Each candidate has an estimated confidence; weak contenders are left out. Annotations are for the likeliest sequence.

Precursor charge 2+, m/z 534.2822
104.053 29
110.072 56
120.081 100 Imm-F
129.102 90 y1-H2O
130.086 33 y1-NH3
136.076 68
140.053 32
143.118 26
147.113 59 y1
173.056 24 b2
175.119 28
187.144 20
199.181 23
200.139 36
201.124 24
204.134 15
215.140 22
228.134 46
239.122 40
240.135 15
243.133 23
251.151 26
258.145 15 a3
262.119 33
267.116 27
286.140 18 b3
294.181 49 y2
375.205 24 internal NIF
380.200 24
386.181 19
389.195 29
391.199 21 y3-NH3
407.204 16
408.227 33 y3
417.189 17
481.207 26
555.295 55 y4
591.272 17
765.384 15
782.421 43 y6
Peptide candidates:
* DGINIFNFK (99%)
Chemical formula: C50H74N12O14 | Theoretical neutral mass: 1066.5447 Da | Intensity explained: 43% | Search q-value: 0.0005 | Neutral mass: 1066.550 Da | Order taken from the database: D1-G2, N4-I5

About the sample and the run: The sample analysed here came from Drosophila melanogaster. The study asks how piRNA precursors from dual-strand clusters in Drosophila ovaries are exported from the nucleus, and identifies Bootlegger and Nxf3 as required factors. Nxf3 was immunoprecipitated from wild-type ovaries and its co-purifying proteins were identified by mass spectrometry. Sample details: strain: w1118; material: ovary; genotype: wild type (control); time: 3-5 days old; treatment: Nxf3 immunoprecipitation; extract: anti-Nxf3 immunoprecipitate, on-bead trypsin digest. The protein sample was treated with trypsin for digestion. Spectra were recorded on Q Exactive HF using HCD fragmentation.